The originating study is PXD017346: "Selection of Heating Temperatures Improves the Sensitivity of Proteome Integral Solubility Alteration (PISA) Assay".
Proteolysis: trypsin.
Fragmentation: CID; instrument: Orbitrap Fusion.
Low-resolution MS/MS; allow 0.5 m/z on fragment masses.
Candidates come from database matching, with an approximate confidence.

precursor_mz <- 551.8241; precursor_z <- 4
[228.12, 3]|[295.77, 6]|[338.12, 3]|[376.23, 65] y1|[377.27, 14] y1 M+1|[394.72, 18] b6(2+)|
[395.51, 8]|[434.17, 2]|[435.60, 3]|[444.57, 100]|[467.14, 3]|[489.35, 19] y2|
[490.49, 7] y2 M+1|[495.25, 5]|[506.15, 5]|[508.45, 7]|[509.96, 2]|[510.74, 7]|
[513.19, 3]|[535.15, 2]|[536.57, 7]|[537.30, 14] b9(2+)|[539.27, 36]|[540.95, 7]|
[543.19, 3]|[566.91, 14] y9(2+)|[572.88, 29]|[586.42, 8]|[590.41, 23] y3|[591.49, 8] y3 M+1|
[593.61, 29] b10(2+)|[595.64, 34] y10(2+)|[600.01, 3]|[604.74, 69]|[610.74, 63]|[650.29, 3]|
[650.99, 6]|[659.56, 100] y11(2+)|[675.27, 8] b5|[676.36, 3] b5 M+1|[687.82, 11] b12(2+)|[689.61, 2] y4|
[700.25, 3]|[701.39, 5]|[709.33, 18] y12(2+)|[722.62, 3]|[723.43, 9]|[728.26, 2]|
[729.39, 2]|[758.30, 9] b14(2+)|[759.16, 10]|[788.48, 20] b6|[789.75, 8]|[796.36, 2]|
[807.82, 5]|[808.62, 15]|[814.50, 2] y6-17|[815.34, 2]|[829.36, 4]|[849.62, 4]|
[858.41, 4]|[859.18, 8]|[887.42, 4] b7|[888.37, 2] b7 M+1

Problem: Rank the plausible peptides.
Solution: (tmt)-STGEALVQGLMGAAVTLK(tmt) [0.99]

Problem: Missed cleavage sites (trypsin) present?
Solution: Missed sites: 0.